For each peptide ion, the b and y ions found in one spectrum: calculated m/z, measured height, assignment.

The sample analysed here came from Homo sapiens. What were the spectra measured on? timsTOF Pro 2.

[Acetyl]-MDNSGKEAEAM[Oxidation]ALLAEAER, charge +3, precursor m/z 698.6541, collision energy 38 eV
> 375.199, 21 y3
> 490.160, 39 b4
> 502.703, 20 b9^2
> 504.241, 39 y4
> 510.263, 43 y9^2
> 538.222, 49 b10^2
> 545.782, 67 y10^2
> 575.278, 42 y5
> 611.739, 43 b11^2
> 647.258, 61 b12^2
> 688.362, 100 y6
> 760.342, 19 b14^2
> 801.446, 97 y7
> 804.319, 18 b7
> 872.484, 34 y8
> 875.356, 37 b8
> 903.439, 28 y17^2
> 960.952, 26 y18^2
> 1004.399, 25 b9
> 1075.436, 35 b10
> 1090.556, 25 y10
> 1293.509, 15 b12

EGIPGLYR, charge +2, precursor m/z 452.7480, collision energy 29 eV
> 300.155, 7 b3
> 338.182, 20 y2
> 397.208, 4 b4
> 451.266, 13 y3
> 454.230, 9 b5
> 508.288, 49 y4
> 605.341, 100 y5
> 718.425, 8 y6
> 775.446, 11 y7

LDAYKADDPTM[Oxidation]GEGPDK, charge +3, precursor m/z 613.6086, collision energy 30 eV
> 262.140, 27 y2
> 300.155, 38 b3
> 389.193, 53 b7^2
> 416.214, 5 y4
> 463.219, 21 b4
> 474.211, 86 y9^2
> 495.232, 55 b9^2
> 545.257, 41 y5
> 591.314, 35 b5
> 602.278, 93 y6
> 662.351, 33 b6
> 688.804, 42 y13^2
> 749.313, 69 y7
> 770.335, 51 y14^2
> 777.378, 10 b7
> 805.854, 100 y15^2
> 850.361, 39 y8
> 863.367, 39 y16^2
> 892.405, 36 b8
> 947.414, 20 y9
> 989.457, 21 b9
> 1090.505, 31 b10
> 1248.505, 20 y12

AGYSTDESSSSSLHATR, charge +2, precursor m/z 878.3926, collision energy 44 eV
> 276.167, 50 y2
> 292.129, 65 b3
> 347.204, 83 y3
> 379.161, 77 b4
> 480.209, 43 b5
> 484.263, 67 y4
> 597.347, 71 y5
> 684.379, 32 y6
> 724.278, 46 b7
> 771.411, 79 y7
> 811.310, 33 b8
> 858.443, 47 y8
> 898.342, 100 b9
> 945.475, 53 y9
> 985.375, 39 b10
> 1032.507, 63 y10
> 1161.549, 50 y11
> 1276.576, 45 y12
> 1377.624, 57 y13
> 1464.656, 46 y14
> 1480.619, 18 b15

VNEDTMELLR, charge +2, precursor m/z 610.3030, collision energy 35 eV
> 343.161, 72 b3
> 401.287, 45 y3
> 458.188, 29 b4
> 530.330, 100 y4
> 559.236, 43 b5
> 661.370, 43 y5
> 762.418, 75 y6
> 877.445, 39 y7
> 1006.487, 35 y8
> 1120.530, 37 y9